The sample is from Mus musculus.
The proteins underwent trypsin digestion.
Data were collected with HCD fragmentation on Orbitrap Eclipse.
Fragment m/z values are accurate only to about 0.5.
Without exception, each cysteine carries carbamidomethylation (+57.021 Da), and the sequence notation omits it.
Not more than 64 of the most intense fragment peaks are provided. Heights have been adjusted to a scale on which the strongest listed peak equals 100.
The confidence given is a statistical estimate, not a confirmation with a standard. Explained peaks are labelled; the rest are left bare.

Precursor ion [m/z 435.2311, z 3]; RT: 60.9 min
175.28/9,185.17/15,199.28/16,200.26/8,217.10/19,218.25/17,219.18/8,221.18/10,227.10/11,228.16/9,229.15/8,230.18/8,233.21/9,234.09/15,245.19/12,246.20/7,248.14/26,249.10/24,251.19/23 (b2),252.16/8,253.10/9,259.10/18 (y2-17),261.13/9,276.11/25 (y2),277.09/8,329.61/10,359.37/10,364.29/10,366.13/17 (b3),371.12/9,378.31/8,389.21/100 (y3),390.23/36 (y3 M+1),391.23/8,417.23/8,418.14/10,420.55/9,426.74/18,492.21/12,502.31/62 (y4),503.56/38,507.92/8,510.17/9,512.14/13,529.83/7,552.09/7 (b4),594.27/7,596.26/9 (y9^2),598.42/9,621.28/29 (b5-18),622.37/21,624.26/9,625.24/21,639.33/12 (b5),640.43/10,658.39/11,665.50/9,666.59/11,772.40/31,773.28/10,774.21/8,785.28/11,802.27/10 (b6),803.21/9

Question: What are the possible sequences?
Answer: {"IHDWSYLITR": 0.99}

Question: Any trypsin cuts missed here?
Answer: No, none.

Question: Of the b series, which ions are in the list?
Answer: b2, b3, b4, b5 and b6.